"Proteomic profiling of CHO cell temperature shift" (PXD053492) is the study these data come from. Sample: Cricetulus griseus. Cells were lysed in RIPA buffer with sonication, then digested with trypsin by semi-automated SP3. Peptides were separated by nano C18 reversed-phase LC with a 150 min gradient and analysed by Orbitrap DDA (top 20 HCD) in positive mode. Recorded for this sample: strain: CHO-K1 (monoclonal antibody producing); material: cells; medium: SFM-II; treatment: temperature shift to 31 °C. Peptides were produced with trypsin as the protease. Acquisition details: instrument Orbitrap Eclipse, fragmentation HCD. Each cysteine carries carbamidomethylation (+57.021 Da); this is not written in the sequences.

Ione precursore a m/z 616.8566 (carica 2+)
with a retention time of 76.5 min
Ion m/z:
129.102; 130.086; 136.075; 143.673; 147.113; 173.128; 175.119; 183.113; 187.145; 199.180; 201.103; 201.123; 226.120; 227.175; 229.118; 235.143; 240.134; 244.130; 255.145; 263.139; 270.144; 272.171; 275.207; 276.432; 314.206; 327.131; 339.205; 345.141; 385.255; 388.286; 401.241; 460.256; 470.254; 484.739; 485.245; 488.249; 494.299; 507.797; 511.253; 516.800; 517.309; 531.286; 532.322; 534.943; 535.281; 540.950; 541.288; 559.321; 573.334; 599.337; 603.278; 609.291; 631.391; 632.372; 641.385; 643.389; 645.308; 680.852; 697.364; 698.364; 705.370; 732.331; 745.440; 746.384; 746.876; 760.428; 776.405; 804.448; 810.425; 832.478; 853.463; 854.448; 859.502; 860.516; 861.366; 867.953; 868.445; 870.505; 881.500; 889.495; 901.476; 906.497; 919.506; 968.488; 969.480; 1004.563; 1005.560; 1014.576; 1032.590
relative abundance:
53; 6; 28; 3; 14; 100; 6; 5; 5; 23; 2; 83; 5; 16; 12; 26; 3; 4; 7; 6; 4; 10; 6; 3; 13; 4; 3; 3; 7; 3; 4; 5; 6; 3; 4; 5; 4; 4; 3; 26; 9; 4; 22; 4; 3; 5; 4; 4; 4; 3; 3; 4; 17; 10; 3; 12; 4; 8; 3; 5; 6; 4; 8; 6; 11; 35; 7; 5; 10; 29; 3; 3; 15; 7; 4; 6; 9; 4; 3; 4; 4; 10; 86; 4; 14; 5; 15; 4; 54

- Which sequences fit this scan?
  - SLLSSLDELKK, 99%

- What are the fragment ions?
  147.113 = y1+; 275.207 = y2+; 388.286 = y3+; 745.440 = y6+; 832.478 = y7+; 919.506 = y8+; 460.256 = y8++; 1032.590 = y9+; 516.800 = y9++; 573.334 = y10++; 201.123 = b2+; 314.206 = b3+; 401.241 = b4+; 129.102 = y1-H2O+; 130.086 = y1-NH3+; 1014.576 = y9-H2O+; 507.797 = y9-H2O++; 183.113 = b2-H2O+; 470.254 = b5-H2O+; 698.364 = b7-H2O+; 173.128 = a2+; 199.180 = internal LL-CO; 227.175 = internal LL
Apparently also in the isolation window: LDKMDEEKVEVFLPR (3+), giving 175.119 = y1+; 229.118 = b2+; 272.171 = y2+; 385.255 = y3+; 488.249 = b4+; 532.322 = y4+; 603.278 = b5+; 631.391 = y5+; 760.428 = y6+; 859.502 = y7+; 861.366 = b7+